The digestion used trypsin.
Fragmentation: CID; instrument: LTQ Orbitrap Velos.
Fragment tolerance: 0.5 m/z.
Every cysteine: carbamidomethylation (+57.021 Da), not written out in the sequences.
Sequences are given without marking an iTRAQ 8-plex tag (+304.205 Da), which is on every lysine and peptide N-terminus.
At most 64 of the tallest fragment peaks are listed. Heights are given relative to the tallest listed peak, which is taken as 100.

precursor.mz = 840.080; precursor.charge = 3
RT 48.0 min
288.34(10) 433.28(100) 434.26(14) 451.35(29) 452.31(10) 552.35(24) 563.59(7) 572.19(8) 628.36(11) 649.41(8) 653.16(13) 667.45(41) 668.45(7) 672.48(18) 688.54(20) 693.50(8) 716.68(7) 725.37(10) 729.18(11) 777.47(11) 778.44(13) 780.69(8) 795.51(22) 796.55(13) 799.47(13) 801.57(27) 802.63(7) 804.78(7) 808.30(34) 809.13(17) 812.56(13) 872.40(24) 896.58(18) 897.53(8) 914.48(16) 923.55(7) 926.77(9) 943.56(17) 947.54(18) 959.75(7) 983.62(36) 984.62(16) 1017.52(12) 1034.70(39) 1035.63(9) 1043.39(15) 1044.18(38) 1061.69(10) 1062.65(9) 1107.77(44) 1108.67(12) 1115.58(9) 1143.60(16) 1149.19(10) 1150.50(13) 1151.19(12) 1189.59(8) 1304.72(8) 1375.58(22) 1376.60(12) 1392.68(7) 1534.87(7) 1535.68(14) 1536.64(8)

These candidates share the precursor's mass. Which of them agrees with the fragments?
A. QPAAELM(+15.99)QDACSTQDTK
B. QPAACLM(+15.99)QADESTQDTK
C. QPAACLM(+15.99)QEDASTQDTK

A (QPAAELM(+15.99)QDACSTQDTK). b and y ion matches: 21 for A, 13 for B and 13 for C.

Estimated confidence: 99%
Assignments: 433.28 (b1), 434.26 (b1+i), 451.35 (y1), 452.31 (y1+i), 552.35 (y2), 572.19 (y7²⁺), 649.41 (y3-H2O), 653.16 (b9²⁺), 667.45 (y3), 668.45 (y3+i), 672.48 (b4), 688.54 (b10²⁺), 777.47 (y4-H2O), 778.44 (y4-NH3), 795.51 (y4), 796.55 (y4+i), 801.57 (b5), 802.63 (b5+i), 896.58 (y5), 914.48 (b6), 926.77 (b14²⁺), 959.75 (y14²⁺), 983.62 (y6), 984.62 (y6+i), 1034.70 (b16²⁺), 1043.39 (y16²⁺), 1061.69 (b7), 1143.60 (y7), 1189.59 (b8), 1304.72 (b9), 1375.58 (b10), 1376.60 (b10+i), 1535.68 (b11), 1536.64 (b11+i)